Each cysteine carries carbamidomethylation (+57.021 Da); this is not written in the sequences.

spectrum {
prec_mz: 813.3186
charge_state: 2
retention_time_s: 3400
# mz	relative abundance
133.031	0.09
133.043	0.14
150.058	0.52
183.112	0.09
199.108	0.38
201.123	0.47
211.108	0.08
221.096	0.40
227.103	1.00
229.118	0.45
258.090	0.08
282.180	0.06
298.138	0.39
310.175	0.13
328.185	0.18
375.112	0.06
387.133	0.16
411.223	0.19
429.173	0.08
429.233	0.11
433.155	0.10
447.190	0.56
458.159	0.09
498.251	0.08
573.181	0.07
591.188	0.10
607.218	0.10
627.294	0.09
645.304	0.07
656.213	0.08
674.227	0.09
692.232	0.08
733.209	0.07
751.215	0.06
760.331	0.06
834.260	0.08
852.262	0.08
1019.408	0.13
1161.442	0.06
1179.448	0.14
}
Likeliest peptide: EVVTSEDGSDCPEAM - 99%
Elemental formula: C63H100N16O30S2
Calculated mass: 1624.6233 Da
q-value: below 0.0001
Protein's organism: Homo sapiens
Cleavage: one end was not made by the enzyme
Residues whose order the peaks leave open: E1-V2, S5-E6, G8-D10, P12-E13
What each peak is: 133.043 (imm. C(cam)); 150.058 (y(1)); 199.108 (internal PE-CO); 201.123 (a(2)); 211.108 (b(2)-H2O); 221.096 (y(2)); 227.103 (internal PE); 229.118 (b(2)); 258.090 (internal CP); 298.138 (internal PEA); 310.175 (b(3)-H2O); 328.185 (b(3)); 375.112 (internal DGSD); 387.133 (internal CPE); 411.223 (b(4)-H2O); 429.173 (y(4)-H2O); 429.233 (b(4)); 433.155 (internal TSED); 447.190 (y(4)); 498.251 (b(5)-H2O); 607.218 (y(5)); 627.294 (b(6)-H2O); 645.304 (b(6)); 760.331 (b(7)); 1019.408 (b(10)); 1161.442 (b(11)-H2O); 1179.448 (b(11))

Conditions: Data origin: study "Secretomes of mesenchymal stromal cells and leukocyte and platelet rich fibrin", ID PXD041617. Origin (species): Homo sapiens. Experimental condition: material: L-PRF conditioned medium; extract: conditioned medium, 3 kDa ultrafiltration. The protease here was trypsin. The instrument was LTQ Orbitrap Elite, and the fragmentation method was HCD.